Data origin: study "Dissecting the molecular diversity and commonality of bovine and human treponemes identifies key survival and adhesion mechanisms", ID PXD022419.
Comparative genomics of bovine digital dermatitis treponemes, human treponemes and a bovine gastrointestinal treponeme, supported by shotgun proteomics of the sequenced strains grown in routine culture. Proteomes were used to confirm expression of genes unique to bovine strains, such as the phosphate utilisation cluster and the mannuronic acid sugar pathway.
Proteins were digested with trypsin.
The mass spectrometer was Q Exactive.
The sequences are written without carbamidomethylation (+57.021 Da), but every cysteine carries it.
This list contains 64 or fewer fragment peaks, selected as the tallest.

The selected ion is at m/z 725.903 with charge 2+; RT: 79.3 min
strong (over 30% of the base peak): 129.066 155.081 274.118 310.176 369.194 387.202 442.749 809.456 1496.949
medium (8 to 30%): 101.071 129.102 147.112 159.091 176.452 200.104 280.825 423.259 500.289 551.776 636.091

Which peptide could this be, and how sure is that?
AGATDLLISWIYK
Confidence: secure

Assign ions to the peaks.
101.071 a2, 129.066 b2, 129.102 y1-H2O, 147.112 y1, 159.091 W immonium, 200.104 b3, 274.118 internal SW, 310.176 y2, 369.194 internal ISW-H2O, 387.202 internal ISW, 423.259 y3, 500.289 internal LISW, 809.456 y6

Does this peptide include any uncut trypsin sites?
No missed cleavages.

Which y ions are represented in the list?
y1, y2, y3 and y6.

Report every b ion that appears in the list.
b2 and b3.